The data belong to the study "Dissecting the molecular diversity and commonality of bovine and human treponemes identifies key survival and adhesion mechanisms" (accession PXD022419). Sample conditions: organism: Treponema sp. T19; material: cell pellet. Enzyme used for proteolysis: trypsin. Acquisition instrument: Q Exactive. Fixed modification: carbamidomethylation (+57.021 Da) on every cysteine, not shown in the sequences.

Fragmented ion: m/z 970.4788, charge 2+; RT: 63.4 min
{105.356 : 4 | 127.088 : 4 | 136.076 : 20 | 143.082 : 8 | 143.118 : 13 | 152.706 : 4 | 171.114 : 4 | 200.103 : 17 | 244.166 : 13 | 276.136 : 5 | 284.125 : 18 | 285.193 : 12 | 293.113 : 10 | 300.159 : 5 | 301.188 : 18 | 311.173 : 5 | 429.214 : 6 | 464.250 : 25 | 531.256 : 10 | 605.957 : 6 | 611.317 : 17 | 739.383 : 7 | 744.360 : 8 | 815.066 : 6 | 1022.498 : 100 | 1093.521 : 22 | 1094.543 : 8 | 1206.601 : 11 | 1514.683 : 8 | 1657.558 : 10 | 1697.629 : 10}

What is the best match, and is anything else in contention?
AAGLEYEIAPGEGAFYGPK - 0.99

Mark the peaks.
* 244.166 = y2 +PK
* 301.188 = y3 +G
* 464.250 = y4 +Y
* 611.317 = y5 +F
* 739.383 = y7 +GA
* 1022.498 = y10 +PGE
* 1093.521 = y11 +A
* 143.082 = b2 +AA
* 200.103 = b3 +G
* 143.118 = GL-CO internal
* 171.114 = GL internal
* 276.136 = GAF internal
* 284.125 = PGE internal
* 293.113 = EY internal
* 300.159 = GLE internal
* 136.076 = Imm-Y

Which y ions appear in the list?
y2, y3, y4, y5, y7, y10 and y11.

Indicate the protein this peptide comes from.
Threonine--tRNA ligase (thrS, A0AA87NLQ4, Treponema medium), residues 391 to 409.